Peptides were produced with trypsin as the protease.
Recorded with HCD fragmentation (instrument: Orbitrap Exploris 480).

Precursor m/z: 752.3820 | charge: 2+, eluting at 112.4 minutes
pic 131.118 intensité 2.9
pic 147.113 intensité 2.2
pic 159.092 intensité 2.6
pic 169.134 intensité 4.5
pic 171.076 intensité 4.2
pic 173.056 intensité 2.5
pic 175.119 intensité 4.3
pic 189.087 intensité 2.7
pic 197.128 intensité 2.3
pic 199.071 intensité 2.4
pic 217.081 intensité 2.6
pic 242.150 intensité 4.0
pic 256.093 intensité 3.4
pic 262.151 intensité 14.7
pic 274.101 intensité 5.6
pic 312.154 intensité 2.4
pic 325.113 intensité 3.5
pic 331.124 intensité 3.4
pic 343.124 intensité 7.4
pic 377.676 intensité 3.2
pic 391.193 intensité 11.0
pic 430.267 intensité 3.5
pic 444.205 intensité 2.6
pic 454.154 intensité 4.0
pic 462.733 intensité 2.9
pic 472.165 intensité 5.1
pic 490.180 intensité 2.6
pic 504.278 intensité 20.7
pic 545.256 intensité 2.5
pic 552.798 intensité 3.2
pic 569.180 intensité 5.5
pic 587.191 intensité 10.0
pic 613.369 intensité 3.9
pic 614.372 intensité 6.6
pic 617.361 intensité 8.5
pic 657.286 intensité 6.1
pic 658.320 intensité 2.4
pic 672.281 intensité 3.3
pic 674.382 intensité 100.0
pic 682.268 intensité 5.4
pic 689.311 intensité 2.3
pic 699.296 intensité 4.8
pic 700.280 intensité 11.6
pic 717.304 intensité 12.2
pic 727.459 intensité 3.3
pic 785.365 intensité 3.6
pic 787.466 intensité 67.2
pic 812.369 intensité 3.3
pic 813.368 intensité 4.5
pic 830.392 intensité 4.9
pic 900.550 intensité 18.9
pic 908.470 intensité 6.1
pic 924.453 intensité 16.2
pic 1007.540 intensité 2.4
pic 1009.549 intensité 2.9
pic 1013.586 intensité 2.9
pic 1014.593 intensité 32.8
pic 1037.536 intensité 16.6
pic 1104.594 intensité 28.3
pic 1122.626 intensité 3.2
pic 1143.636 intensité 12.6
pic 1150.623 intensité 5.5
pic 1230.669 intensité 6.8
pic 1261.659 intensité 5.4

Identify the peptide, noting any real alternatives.
GDTSENLIGLLESR
Probability: 0.99

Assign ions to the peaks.
| m/z | ion |
|---|---|
| 175.119 | y1 +R |
| 262.151 | y2 +S |
| 391.193 | y3 +E |
| 504.278 | y4 +L |
| 617.361 | y5 +L |
| 674.382 | y6 +G |
| 787.466 | y7 +I |
| 900.550 | y8 +L |
| 1014.593 | y9 +N |
| 1143.636 | y10 +E |
| 1230.669 | y11 +S |
| 173.056 | b2 +GD |
| 274.101 | b3 +T |
| 490.180 | b5 +SE |
| 717.304 | b7 +NL |
| 830.392 | b8 +I |
| 256.093 | b3-H2O |
| 343.124 | b4-H2O |
| 472.165 | b5-H2O |
| 587.191 | b6-NH3 |
| 699.296 | b7-H2O |
| 700.280 | b7-NH3 |
| 813.368 | b8-NH3 |
| 689.311 | a7 |
| 171.076 | internal-TS-H2O |
| 189.087 | internal-TS |
| 199.071 | internal-DT-H2O |
| 217.081 | internal-DT |
| 331.124 | internal-SEN |
| 444.205 | internal-SENL |

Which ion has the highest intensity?
The peak at m/z 674.382 is the ion y6, which here means the last 6 residues (GLLESR), charge 1+.

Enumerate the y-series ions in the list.
y1, y2, y3, y4, y5, y6, y7, y8, y9, y10 and y11.